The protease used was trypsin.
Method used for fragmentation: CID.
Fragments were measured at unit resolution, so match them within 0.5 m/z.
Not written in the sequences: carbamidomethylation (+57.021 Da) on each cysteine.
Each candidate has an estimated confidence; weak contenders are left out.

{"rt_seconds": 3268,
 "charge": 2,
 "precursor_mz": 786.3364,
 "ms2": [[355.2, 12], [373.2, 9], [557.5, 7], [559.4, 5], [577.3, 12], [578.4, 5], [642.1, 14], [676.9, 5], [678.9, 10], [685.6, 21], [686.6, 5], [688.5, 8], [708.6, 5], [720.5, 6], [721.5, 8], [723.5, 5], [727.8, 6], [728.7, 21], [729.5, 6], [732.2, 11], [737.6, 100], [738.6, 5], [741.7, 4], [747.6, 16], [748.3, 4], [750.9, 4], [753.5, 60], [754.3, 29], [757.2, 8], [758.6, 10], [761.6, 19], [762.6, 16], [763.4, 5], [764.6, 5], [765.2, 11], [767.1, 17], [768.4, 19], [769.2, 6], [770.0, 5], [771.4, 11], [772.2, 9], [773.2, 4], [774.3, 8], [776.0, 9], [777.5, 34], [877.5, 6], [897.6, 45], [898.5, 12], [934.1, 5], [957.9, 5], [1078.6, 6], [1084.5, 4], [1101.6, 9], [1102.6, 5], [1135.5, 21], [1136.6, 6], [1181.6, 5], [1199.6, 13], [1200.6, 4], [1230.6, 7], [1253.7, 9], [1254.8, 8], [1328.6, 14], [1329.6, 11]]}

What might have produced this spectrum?
SDSFGT(ph)PNEAIEPK, 0.98

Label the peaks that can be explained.
737.6 [precursor-H3PO4++] | 897.6 [y8+] | 777.5 [precursor-H2O++] | 1135.5 [y10+] | 685.6 [y12++] | 1328.6 [b12+] | 642.1 [y11++] | 1199.6 [b11+] | 577.3 [b6-H3PO4+] | 355.2 [y3-H2O+] | 898.5 [y8+ isotope] | 1329.6 [b12+ isotope] | 373.2 [y3+] | 1101.6 [b11-H3PO4+] | 1230.6 [b12-H3PO4+] | 557.5 [y5+] | 1078.6 [y9+] | 1136.6 [y10+ isotope] | 1102.6 [b11-H3PO4+ isotope] | 1181.6 [b11-H2O+] | 578.4 [b6-H3PO4+ isotope] | 1200.6 [b11+ isotope]

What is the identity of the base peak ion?
Ion: precursor-H3PO4++. m/z: 737.6. Corresponds to the whole peptide after loss of phosphoric acid.

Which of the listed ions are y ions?
y3, y5, y8, y9, y10, y11 and y12.